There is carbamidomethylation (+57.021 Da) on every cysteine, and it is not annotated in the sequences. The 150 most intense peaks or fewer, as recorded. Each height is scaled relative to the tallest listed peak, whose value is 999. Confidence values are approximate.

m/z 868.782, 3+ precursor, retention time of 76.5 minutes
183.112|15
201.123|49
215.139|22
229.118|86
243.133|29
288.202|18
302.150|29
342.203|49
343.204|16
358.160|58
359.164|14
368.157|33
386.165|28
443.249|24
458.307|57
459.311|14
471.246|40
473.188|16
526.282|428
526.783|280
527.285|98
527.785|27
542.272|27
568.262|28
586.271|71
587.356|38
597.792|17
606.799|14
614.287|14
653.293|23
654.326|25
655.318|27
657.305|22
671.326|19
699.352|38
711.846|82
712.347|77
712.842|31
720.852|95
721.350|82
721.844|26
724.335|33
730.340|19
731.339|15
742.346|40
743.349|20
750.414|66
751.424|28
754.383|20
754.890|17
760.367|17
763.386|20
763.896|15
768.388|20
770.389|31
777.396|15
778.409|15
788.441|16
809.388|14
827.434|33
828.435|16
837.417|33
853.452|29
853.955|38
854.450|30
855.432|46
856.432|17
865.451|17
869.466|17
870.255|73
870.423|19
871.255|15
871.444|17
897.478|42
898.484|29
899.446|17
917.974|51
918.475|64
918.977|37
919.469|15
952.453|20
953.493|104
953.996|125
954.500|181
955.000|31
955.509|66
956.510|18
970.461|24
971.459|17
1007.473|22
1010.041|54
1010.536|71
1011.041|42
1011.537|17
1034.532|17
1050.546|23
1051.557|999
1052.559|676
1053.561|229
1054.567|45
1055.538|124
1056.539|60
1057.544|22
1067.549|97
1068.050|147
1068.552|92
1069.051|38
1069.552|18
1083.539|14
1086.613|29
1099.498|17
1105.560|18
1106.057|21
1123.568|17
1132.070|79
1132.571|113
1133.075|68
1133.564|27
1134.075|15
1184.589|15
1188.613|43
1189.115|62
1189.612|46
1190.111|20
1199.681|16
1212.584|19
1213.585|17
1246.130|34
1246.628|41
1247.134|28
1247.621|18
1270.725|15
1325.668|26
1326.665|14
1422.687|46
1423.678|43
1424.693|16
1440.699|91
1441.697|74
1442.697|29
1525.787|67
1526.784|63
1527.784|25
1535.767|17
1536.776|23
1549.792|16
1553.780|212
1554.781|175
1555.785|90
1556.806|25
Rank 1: LDLEDLAERPSNSIPGFYEGLIR (99%)
Modified residues: none | Chemical formula: C116H182N30O38 | Monoisotopic mass: 2603.3231 Da | Explained intensity: 84% | Bond coverage: 17 of 22 | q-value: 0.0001 | Protein: Cyanophycin synthetase (cphA, P73833) | Residues: 27-49 | Observed mass: 2603.324 Da | Residues the ladder does not order: P10-S13, G20-L21, I22-R23
Annotation: a2 at 201.123; LE-CO internal at 215.139; b2 at 229.118; LE internal at 243.133; y2 at 288.202; PGF internal at 302.150; b3 at 342.203; b3 iso1 at 343.204; DLE internal at 358.160; DLE internal iso1 at 359.164; PSNS internal at 386.165; a4 at 443.249; y4 at 458.307; y4 iso1 at 459.311; b4 at 471.246; DLED internal at 473.188; y9++ at 526.282; y9++ iso1 at 526.783; y9++ iso2 at 527.285; y9++ iso3 at 527.785; b5-H2O at 568.262; b5 at 586.271; y5 at 587.356; b6 at 699.352; b13-H2O++ at 711.846; b13-H2O++ iso1 at 712.347; b13++ at 720.852; b13++ iso1 at 721.350; y6 at 750.414; y6 iso1 at 751.424; b14-H2O++ at 768.388; b7 at 770.389; b14++ at 777.396; y15++ at 853.452; y15++ iso1 at 853.955; y15++ iso2 at 854.450; a8 at 871.444; y7 at 897.478; y7 iso1 at 898.484; b8 at 899.446; y16++ at 917.974; y16++ iso1 at 918.475; y16++ iso2 at 918.977; y17++ at 953.493; y17++ iso1 at 953.996; y8 at 954.500; y8 iso1 at 955.509; y8 iso2 at 956.510; y18++ at 1010.041; y18++ iso1 at 1010.536; y18++ iso2 at 1011.041; y18++ iso3 at 1011.537; y9-NH3 at 1034.532; y9 at 1051.557; y9 iso1 at 1052.559; y9 iso2 at 1053.561; y9 iso3 at 1054.567; b9 at 1055.538; b9 iso1 at 1056.539; b9 iso2 at 1057.544; y19++ at 1067.549; y19++ iso1 at 1068.050; y19++ iso2 at 1068.552; y19++ iso3 at 1069.051; y20-NH3++ at 1123.568; y20++ at 1132.070; y20++ iso1 at 1132.571; y20++ iso2 at 1133.075; y21++ at 1188.613; y21++ iso1 at 1189.115; y21++ iso2 at 1189.612; y21++ iso3 at 1190.111; y22++ at 1246.130; y22++ iso1 at 1246.628; y22++ iso2 at 1247.134; b13-H2O at 1422.687; b13-H2O iso1 at 1423.678; b13-H2O iso2 at 1424.693; b13 at 1440.699; b13 iso1 at 1441.697; b13 iso2 at 1442.697; a14 at 1525.787; a14 iso1 at 1526.784; a14 iso2 at 1527.784; b14-H2O at 1535.767; b14-H2O iso1 at 1536.776; y14 at 1549.792; b14 at 1553.780; b14 iso1 at 1554.781; b14 iso2 at 1555.785

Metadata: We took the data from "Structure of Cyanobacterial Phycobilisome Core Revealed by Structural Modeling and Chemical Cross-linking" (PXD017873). The sample comes from Synechocystis sp. PCC 6803 substr. GT-S. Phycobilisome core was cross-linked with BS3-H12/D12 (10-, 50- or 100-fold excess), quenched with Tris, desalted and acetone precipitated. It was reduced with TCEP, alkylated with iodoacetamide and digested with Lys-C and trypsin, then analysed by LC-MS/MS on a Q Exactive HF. Experimental condition: treatment: BS3 chemical cross-linking. Enzymatic digestion was performed using trypsin. MS used: Q Exactive HF.